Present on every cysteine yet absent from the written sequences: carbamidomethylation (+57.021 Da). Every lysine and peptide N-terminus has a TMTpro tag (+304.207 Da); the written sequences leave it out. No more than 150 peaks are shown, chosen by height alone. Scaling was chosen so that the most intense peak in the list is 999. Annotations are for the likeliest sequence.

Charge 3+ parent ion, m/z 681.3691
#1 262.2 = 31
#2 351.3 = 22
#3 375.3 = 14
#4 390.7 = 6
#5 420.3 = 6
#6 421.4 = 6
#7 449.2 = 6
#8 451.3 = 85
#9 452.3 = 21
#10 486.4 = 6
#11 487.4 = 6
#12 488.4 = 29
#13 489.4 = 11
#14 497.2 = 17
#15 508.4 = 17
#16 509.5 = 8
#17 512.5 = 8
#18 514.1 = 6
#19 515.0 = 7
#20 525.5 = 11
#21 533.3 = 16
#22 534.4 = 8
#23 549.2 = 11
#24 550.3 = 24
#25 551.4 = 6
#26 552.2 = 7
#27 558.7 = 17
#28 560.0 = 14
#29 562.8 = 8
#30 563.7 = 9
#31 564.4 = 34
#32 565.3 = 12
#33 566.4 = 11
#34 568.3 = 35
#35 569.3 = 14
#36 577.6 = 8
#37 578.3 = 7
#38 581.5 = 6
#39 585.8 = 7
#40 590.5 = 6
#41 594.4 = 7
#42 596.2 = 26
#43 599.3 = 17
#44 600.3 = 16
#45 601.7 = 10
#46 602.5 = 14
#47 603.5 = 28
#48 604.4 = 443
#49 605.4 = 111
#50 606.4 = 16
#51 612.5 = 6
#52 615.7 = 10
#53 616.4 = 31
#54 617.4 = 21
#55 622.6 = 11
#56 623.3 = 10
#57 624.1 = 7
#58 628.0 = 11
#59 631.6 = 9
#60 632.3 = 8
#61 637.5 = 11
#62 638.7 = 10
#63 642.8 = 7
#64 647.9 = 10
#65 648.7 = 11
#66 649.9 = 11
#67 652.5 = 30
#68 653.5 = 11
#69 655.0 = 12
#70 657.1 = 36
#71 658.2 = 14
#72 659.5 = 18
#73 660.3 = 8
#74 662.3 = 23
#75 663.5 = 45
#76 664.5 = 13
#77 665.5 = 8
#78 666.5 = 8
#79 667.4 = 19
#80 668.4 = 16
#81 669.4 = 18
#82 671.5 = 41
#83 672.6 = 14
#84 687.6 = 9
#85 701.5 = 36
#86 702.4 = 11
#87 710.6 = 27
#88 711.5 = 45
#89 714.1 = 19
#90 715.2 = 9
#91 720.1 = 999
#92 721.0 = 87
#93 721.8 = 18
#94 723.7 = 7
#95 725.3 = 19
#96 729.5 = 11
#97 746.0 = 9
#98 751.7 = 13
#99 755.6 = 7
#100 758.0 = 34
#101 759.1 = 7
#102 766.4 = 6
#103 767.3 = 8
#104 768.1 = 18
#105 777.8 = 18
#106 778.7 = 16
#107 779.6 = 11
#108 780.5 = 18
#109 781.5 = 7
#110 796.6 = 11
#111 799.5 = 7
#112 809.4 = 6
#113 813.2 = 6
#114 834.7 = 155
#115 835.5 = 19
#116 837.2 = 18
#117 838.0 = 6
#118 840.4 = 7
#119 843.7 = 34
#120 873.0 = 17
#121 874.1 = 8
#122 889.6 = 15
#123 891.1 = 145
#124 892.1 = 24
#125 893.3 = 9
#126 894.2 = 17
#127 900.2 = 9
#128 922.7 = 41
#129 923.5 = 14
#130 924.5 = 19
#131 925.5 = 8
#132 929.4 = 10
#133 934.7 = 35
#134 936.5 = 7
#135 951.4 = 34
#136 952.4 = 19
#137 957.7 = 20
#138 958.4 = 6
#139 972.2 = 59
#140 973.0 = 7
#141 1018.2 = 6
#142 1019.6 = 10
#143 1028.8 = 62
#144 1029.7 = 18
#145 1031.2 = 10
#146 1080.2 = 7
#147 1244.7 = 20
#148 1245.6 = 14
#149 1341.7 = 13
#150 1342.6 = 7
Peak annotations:
mz,ion
262.2,y2
488.4,y4
489.4,y4 13C
604.4,b3
605.4,b3 13C
616.4,y5
671.5,y11²⁺
701.5,b4
702.4,b4 13C
720.1,y12²⁺
834.7,b12²⁺
891.1,b13²⁺
934.7,b14²⁺
Peptide matches:
* DIAPPPEECLQLLSR (prob. 99%)
Modifications: only the fixed ones
Formula: C83[13C]7H149N21[15N]2O28S
Mass error: +0.8 ppm
Share of listed intensity explained: 49%
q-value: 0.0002
From protein: Nuclear pore complex protein Nup88 (NUP88, Q99567)
Protein's organism: Homo sapiens
Precursor neutral mass: 2041.085 Da
Stretches of unproven order: D1-A3, P5-L10

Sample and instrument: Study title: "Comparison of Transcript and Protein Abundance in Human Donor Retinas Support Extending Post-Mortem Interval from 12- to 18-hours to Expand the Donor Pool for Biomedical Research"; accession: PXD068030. Species: Homo sapiens. Cleavage enzyme: trypsin. Measured on Orbitrap Eclipse (CID). Expect fragment mass errors of up to 0.5 m/z.